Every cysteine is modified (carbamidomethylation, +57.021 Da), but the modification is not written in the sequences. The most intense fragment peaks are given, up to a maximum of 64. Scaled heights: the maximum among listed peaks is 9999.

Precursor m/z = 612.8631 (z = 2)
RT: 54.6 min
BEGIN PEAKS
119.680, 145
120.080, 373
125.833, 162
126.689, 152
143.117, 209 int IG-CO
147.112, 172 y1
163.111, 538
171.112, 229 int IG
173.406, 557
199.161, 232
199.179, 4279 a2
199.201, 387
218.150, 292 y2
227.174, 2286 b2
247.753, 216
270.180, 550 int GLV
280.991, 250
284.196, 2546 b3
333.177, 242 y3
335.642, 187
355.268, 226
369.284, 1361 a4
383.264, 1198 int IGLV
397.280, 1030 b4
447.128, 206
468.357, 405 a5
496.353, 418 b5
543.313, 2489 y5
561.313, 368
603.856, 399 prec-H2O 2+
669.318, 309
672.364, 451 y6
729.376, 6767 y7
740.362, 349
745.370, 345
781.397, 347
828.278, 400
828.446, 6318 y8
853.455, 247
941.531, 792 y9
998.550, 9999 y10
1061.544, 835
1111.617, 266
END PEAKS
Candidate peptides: {"LIGLVGEPLDAK": 0.99}
Theoretical neutral mass: 1223.7125 Da
Residues the ladder does not order: P8-L9

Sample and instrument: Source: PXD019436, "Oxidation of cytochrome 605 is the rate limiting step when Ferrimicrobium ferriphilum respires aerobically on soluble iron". Source species: Ferrimicrobium acidiphilum DSM 19497. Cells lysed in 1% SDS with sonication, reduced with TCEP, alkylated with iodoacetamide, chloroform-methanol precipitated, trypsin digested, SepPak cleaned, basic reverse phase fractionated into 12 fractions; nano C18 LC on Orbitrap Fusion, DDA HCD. Digestion: trypsin. Fragmentation was carried out by HCD, with Orbitrap Fusion as the instrument.